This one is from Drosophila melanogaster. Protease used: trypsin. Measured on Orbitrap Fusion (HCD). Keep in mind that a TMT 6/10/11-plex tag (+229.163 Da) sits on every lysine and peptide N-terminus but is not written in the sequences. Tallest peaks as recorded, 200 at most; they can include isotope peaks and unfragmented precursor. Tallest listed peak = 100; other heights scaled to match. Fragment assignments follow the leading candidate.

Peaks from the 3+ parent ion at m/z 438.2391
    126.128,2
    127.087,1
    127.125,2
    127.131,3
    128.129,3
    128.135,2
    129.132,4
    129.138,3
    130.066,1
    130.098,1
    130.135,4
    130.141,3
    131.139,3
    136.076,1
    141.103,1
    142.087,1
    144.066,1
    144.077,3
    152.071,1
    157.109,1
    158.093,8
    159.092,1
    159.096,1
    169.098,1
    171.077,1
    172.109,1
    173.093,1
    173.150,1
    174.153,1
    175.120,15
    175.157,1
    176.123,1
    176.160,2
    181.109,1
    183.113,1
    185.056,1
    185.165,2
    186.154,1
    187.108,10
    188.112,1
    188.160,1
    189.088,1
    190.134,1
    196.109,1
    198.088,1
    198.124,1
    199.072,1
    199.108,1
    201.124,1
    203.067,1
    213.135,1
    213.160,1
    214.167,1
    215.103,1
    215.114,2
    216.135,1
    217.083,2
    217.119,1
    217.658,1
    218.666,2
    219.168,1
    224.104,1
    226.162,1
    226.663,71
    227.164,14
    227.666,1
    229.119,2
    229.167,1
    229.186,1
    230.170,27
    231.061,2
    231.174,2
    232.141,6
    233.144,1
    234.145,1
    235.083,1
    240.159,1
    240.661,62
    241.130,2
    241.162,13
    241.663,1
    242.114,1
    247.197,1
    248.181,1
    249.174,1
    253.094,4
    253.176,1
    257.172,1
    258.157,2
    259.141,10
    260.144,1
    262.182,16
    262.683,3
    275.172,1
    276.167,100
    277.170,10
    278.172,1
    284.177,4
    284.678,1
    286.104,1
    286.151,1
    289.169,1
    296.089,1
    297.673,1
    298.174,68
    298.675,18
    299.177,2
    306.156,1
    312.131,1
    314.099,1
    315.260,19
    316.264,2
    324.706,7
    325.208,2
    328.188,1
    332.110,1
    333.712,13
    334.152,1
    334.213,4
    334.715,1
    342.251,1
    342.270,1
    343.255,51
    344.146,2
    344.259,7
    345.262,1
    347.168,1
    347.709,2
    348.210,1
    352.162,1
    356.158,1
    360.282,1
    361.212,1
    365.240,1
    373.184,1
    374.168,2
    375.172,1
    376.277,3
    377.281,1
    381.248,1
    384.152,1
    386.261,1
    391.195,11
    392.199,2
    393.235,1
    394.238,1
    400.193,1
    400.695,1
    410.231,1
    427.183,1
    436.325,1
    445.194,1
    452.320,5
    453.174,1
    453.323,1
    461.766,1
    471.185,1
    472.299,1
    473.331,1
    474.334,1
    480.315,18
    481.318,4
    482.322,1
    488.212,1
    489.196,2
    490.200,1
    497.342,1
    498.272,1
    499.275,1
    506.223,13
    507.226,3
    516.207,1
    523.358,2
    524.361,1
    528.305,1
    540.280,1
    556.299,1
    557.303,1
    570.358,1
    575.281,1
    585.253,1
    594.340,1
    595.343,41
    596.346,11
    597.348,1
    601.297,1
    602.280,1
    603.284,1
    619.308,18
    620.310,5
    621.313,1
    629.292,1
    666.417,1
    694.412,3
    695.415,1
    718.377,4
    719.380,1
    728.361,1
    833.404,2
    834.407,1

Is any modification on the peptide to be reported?
No.

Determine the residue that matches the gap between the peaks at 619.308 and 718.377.
That is a gap of 99.069, so it matches valine (V) (residue mass 99.068).

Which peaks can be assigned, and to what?
126.128 [reporter ion], 127.125 [reporter ion], 127.131 [reporter ion], 128.129 [reporter ion], 128.135 [reporter ion], 129.132 [reporter ion], 129.138 [reporter ion], 130.135 [reporter ion], 130.141 [reporter ion], 131.139 [reporter ion], 157.109 [y1-H2O], 158.093 [y1-NH3], 159.096 [y1-NH3 isotope], 175.120 [y1], 176.123 [y1 isotope], 185.165 [int VL-CO], 187.108 [int DV-CO], 188.112 [int DV-CO isotope], 189.088 [int DT-CO], 199.072 [int DT-H2O], 201.124 [int LD-CO], 203.067 [int DD-CO], 213.160 [int VL], 215.103 [int DV], 217.083 [int DT], 229.119 [int LD], 230.170 [cleaved tag], 231.061 [int DD], 231.174 [cleaved tag isotope], 240.661 [b2++], 241.162 [b2++ isotope], 241.663 [b2++ 2nd isotope], 253.094 [int HD], 258.157 [y2-H2O], 259.141 [y2-NH3], 260.144 [y2-NH3 isotope], 276.167 [y2], 277.170 [y2 isotope], 278.172 [y2 2nd isotope], 289.169 [b3-H2O++], 298.174 [b3++], 298.675 [b3++ isotope], 299.177 [b3++ 2nd isotope], 314.099 [int DDT-H2O], 315.260 [a1], 316.264 [a1 isotope], 328.188 [int DVL], 332.110 [int DDT], 343.255 [b1], 344.146 [int LDD], 344.259 [b1 isotope], 345.262 [b1 2nd isotope], 347.709 [b4++], 348.210 [b4++ isotope], 352.162 [int HDV], 373.184 [y3-H2O], 374.168 [y3-NH3], 375.172 [y3-NH3 isotope], 391.195 [y3], 392.199 [y3 isotope], 445.194 [int LDDT], 452.320 [a2], 453.323 [a2 isotope], 461.766 [b6++], 480.315 [b2], 481.318 [b2 isotope], 482.322 [b2 2nd isotope], 488.212 [y4-H2O], 489.196 [y4-NH3], 490.200 [y4-NH3 isotope], 506.223 [y4], 507.226 [y4 isotope], 595.343 [b3], 596.346 [b3 isotope], 597.348 [b3 2nd isotope], 601.297 [y5-H2O], 602.280 [y5-NH3], 603.284 [y5-NH3 isotope], 619.308 [y5], 620.310 [y5 isotope], 621.313 [y5 2nd isotope], 666.417 [a4], 694.412 [b4], 695.415 [b4 isotope], 718.377 [y6], 719.380 [y6 isotope], 833.404 [y7], 834.407 [y7 isotope]

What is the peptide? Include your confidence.
1. LHDVLDDTR, probability 99%

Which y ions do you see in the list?
y1, y2, y3, y4, y5, y6 and y7.